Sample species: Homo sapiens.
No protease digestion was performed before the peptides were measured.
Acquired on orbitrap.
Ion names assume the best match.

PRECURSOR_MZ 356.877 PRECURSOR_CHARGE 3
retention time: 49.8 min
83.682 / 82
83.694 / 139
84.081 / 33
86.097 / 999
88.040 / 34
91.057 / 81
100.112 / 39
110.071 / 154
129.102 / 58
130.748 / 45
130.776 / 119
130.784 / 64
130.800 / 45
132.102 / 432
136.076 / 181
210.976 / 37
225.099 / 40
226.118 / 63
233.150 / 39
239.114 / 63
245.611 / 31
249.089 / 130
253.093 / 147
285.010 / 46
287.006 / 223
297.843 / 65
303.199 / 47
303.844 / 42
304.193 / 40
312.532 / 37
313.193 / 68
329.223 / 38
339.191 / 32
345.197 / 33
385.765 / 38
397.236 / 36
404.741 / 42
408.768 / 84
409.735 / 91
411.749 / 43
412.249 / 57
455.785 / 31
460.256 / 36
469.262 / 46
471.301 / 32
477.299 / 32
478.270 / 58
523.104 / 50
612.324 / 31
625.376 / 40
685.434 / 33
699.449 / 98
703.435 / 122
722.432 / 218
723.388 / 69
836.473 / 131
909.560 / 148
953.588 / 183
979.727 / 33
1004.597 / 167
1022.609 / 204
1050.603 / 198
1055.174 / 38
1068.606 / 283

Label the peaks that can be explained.
y1 = 132.102, y2 = 233.150, y7(2+) = 408.768, y8 = 953.588, y8(2+) = 477.299, b2 = 253.093, b6 = 723.388, b7 = 836.473, b8(2+) = 469.262, b7-H2O(2+) = 409.735, b8-H2O(2+) = 460.256, a1 = 88.040, a2 = 225.099, internal-SRVK = 471.301, imm. K-NH3 = 84.081, imm. L/I = 86.097, imm. H = 110.071

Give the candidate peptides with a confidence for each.
  DHSRVKLTL, firm

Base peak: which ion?
The peak at m/z 86.097 is the ion imm. L/I, which here means the immonium ion of leucine or isoleucine.

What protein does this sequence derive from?
Tyrosine-protein phosphatase non-receptor type 12 (PTPN12, Q05209), residues 71 to 79.

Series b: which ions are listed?
b2, b6, b7 and b8.